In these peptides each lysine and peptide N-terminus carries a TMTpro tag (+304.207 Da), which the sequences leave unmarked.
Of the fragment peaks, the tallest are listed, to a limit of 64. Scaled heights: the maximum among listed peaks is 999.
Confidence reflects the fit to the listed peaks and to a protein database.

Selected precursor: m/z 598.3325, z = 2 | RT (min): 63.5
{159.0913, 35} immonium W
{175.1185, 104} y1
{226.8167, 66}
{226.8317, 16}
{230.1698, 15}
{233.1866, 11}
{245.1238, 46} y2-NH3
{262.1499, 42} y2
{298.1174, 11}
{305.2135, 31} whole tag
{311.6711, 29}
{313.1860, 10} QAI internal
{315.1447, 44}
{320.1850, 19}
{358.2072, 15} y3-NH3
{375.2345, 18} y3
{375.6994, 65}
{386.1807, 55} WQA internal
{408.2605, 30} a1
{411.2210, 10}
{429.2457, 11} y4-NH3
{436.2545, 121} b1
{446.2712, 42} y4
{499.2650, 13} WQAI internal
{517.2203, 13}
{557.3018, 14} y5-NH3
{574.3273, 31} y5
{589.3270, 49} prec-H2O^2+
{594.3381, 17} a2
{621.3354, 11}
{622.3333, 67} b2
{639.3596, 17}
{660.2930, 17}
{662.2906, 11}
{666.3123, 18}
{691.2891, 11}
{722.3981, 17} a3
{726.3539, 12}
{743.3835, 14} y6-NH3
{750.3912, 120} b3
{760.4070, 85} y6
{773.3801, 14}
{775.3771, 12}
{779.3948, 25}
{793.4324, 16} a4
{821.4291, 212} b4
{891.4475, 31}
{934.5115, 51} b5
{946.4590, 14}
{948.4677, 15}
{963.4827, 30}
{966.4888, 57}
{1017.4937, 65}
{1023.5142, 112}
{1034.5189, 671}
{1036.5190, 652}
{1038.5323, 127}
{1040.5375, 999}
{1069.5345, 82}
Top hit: MWQAISR
Posterior probability: 99%
Mods: only the fixed ones; Theoretical neutral mass: 1194.6504 Da; Precursor error: +0.0 ppm; Matched intensity: 28%; Bonds covered: 6 of 6; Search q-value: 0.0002; Order not fixed by the main ion series: none

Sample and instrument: The digest was prepared with trypsin. Measured on Orbitrap Fusion Lumos.